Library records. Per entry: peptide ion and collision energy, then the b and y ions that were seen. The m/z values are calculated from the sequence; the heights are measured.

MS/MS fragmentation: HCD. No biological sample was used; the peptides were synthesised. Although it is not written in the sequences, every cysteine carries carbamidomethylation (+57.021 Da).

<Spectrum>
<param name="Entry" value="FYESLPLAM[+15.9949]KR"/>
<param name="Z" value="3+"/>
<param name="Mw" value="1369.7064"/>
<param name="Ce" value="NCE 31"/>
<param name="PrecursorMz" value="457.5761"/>
<MZ>175.119 261.147 303.214 311.139 317.689 366.215 422.757 440.182 450.249 466.273 521.286 527.214 530.795 612.326 634.370 640.298 731.423 844.507 931.539 1060.582</MZ>
<intensity>9 1 3 13 2 100 10 3 6 8 28 2 15 9 15 1 86 3 9 1</intensity>
<ann>"y1" "y4++" "y2" "b2" "y5++" "y6++" "y7++" "b3" "y3" "y8++" "y4" "b4" "y9++" "y10++" "y5" "b5" "y6" "y7" "y8" "y9"</ann>
</Spectrum>

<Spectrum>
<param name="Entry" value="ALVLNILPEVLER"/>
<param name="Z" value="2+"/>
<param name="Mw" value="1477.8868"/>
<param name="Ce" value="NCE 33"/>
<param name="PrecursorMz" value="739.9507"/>
<MZ>175.119 185.128 284.197 304.162 397.281 511.324 516.314 742.409 855.493 968.578 1082.620 1195.704 1294.773</MZ>
<intensity>30 67 61 5 9 14 10 100 84 30 67 34 7</intensity>
<ann>"y1" "b2" "b3" "y2" "b4" "b5" "y4" "y6" "y7" "y8" "y9" "y10" "y11"</ann>
</Spectrum>

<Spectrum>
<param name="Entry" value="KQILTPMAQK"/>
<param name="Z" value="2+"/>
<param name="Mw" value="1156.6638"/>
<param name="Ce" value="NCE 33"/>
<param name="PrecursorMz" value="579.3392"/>
<MZ>147.113 257.161 275.171 341.218 346.208 370.245 477.249 483.329 506.286 515.292 574.302 584.377 675.349 788.433 812.470 883.507 901.518 1011.566 1029.576</MZ>
<intensity>23 26 13 2 23 16 7 7 7 3 100 13 44 39 12 13 55 9 21</intensity>
<ann>"y1" "b2" "y2" "b6++" "y3" "b3" "y4" "b4" "b9++" "y9++" "y5" "b5" "y6" "y7" "b7" "b8" "y8" "b9" "y9"</ann>
</Spectrum>

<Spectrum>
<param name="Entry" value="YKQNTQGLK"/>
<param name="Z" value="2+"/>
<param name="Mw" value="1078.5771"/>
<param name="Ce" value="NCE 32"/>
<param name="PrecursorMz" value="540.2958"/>
<MZ>147.113 292.166 317.218 458.764 546.325 660.367 788.426</MZ>
<intensity>100 39 16 49 17 30 88</intensity>
<ann>"y1" "b2" "y3" "y8++" "y5" "y6" "y7"</ann>
</Spectrum>